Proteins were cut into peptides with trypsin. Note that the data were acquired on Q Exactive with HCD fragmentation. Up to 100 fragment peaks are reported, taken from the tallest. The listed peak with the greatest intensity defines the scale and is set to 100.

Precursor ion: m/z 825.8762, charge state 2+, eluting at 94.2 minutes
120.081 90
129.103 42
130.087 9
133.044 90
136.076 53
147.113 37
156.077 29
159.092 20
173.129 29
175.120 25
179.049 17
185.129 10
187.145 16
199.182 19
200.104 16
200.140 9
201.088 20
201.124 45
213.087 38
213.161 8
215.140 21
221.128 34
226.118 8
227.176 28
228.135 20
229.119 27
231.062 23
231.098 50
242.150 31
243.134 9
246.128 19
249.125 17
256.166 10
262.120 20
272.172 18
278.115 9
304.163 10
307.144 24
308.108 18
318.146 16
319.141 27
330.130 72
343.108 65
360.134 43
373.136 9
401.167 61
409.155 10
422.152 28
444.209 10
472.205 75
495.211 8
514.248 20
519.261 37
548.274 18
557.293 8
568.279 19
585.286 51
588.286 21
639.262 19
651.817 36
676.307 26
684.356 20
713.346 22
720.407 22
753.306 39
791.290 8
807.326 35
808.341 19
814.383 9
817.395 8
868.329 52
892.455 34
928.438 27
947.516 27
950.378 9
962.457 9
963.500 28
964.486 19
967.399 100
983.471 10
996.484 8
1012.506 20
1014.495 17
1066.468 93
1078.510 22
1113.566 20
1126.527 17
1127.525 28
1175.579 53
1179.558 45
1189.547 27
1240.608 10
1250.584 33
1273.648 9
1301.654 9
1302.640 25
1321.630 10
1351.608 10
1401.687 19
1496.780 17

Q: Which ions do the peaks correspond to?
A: 147.113 (y1), 307.144 (y2), 495.211 (y4), 639.262 (y6), 753.306 (y7), 868.329 (y8), 967.399 (y9), 1066.468 (y10), 1179.558 (y11), 1250.584 (y12), 1321.630 (y13), 231.062 (b2), 330.130 (b3), 401.167 (b4), 472.205 (b5), 585.286 (b6), 684.356 (b7), 1012.506 (b10), 129.103 (y1-H2O), 130.087 (y1-NH3), 950.378 (y9-NH3), 444.209 (a5), 557.293 (a6), 242.150 (int(VAA)), 256.166 (int(AAL)), 133.044 (imm(C(cam)))

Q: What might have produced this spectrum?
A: DDVAALVVDNGSGMC[+57.0215]K [probable, 90%]

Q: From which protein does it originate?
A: Uncharacterized protein (NEMVEDRAFT_v1g188243, A7SCN8), residues 4 to 19; it is shared, with other genes numbering 1.

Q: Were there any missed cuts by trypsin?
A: No site was missed.

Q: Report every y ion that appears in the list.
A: y1, y2, y4, y6, y7, y8, y9, y10, y11, y12 and y13.

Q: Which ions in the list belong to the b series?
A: b2, b3, b4, b5, b6, b7 and b10.